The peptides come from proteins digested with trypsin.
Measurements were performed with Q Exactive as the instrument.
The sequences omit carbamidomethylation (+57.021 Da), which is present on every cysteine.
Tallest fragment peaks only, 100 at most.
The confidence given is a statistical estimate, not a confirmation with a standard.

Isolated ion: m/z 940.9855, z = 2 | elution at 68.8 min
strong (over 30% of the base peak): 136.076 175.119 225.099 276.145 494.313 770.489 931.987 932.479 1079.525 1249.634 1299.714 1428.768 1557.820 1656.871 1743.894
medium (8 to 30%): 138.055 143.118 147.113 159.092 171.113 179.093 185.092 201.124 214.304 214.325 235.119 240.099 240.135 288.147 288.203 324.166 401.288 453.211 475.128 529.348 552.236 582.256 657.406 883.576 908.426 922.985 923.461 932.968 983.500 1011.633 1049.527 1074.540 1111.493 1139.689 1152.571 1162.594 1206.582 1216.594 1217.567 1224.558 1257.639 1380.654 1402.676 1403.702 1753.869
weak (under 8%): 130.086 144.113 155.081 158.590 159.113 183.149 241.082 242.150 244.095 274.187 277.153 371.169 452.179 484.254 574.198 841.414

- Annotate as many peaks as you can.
  y1 at 175.119, y2 at 288.203, y3 at 401.288, y4 at 529.348, y5 at 657.406, y6 at 770.489, y7 at 883.576, y8 at 1011.633, y9 at 1139.689, y10 at 1299.714, y11 at 1428.768, y12 at 1557.820, y13 at 1656.871, y14 at 1743.894, b2 at 225.099, b3 at 324.166, b4 at 453.211, b5 at 582.256, b9 at 1111.493, b10 at 1224.558, prec-H2O(2+) at 931.987, prec-NH3(2+) at 932.479, internal QL at 242.150

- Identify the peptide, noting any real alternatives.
  HSVEECQQLLQQLIR, near certain

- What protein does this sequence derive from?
  Tumor necrosis factor alpha-induced protein 8-like protein (DPMN_110394, A0A9D4QMV9), residues 178 to 192.

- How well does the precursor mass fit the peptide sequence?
  Expected m/z 940.9860; deviation -0.5 ppm.

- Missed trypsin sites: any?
  No missed sites.

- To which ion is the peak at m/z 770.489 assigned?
  Identity of m/z 770.489: y6 - the last 6 residues (LQQLIR), charge 1+.